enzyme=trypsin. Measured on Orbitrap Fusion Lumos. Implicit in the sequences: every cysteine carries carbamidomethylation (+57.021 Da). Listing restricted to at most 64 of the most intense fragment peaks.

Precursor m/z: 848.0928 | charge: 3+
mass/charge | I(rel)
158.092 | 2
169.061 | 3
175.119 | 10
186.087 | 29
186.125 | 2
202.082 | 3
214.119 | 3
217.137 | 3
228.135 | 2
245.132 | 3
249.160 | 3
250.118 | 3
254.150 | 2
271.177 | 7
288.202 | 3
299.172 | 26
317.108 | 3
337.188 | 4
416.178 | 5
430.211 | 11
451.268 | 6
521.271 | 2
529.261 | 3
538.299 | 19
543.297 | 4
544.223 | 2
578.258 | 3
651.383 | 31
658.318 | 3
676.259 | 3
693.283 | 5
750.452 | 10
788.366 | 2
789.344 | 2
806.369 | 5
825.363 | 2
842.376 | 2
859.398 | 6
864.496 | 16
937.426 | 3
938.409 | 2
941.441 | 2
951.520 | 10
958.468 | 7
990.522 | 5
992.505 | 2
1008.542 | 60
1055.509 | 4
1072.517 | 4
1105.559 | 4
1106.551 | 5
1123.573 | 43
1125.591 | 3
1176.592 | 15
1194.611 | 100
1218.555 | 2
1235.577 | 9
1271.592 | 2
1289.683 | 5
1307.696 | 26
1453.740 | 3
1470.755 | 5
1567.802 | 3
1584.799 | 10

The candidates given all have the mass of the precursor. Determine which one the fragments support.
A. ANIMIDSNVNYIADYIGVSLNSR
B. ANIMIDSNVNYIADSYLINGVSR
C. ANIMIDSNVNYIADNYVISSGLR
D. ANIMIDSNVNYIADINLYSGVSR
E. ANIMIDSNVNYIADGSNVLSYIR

Selected: E, ANIMIDSNVNYIADGSNVLSYIR. Ion types: b and y; matched: 16 for A, 16 for B, 17 for C, 16 for D and 23 for E.

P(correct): 99%
Explained peaks: y11 1194.611, y9 1008.542, y10 1123.573, y5 651.383, b2 186.087, y12 1307.696, b3 299.172, y4 538.299, y7 864.496, y11-H2O 1176.592, b4 430.211, y8 951.520, y1 175.119, y6 750.452, y14 1584.799, b11 1235.577, b9 958.468, a3 271.177, b8 859.398, y3 451.268, y13 1470.755, int. DSNV 416.178, y10-NH3 1106.551, y9-H2O 990.522, y12-H2O 1289.683, b5 543.297, y10-H2O 1105.559, b10 1072.517, int. NV 214.119, int. IM-CO 217.137, int. IM 245.132, int. SN 202.082, b2-NH3 169.061, y13-NH3 1453.740, int. DSN 317.108, b6 658.318, y2 288.202, b8-NH3 842.376, b11-NH3 1218.555, a2 158.092, int. NI 228.135, y4-NH3 521.271, b9-NH3 941.441, int. NV-CO 186.125